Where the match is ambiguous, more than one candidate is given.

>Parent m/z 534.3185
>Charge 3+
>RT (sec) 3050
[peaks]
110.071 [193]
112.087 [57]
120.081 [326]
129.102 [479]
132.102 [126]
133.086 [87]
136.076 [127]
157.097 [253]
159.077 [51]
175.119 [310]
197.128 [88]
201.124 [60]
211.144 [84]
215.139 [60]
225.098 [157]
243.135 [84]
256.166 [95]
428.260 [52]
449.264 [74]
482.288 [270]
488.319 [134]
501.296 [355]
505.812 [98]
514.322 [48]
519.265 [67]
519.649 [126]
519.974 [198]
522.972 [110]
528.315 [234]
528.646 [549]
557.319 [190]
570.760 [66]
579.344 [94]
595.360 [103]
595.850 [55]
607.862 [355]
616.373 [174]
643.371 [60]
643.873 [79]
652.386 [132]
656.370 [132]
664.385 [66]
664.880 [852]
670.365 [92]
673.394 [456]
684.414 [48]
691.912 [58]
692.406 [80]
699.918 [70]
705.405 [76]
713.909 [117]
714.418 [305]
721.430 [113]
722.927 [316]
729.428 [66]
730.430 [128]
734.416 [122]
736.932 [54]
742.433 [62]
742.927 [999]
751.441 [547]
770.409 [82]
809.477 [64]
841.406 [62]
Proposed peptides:
1) VGVNGFGRIGRLVTR (high, 99%)
Modifications: none
Theoretical neutral mass: 1599.9321 Da
Error: +1.0 ppm
Explained intensity: 71%
Bonds covered: 7 of 14
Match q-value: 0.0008
Fragment annotation:
y14-NH3^2 742.927
y12-NH3^2 664.880
prec-NH3^3 528.646
y14^2 751.441
a2 129.102
y12^2 673.394
y11-NH3^2 607.862
y14^3 501.296
imm F 120.081
y13^2 722.927
y1 175.119
y13-NH3^2 714.418
y13^3 482.288
b2 157.097
prec-H2O^3 528.315
b11^2 557.319
y11^2 616.373
y4 488.319
b14^2 713.909
y9-NH3^2 505.812
b3 256.166
y10-NH3^2 579.344
b14-NH3^2 705.405
y12^3 449.264
y12-H2O^2 664.385
y14-H2O^2 742.433
internal VT 201.124
imm R-NH3 112.087
y6-NH3 684.414
y9^2 514.322

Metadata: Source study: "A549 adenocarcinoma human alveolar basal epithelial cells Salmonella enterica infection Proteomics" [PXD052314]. Species in the dataset: Escherichia coli and Homo sapiens. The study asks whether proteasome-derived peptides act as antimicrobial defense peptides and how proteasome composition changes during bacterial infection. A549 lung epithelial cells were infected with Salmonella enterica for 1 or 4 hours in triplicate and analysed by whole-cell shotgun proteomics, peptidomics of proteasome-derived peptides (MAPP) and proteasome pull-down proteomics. A549 cells infected with Salmonella enterica; MAPP proteasome-peptide isolation, proteasome pull-down and whole-cell extract; trypsin digestion for shotgun; label-free LC-MS/MS on Orbitrap Exploris 480. Sample details: strain: A549; material: cells. Enzyme: none (no digestion step). The instrument in this experiment was Orbitrap Exploris 480; ions were fragmented by HCD.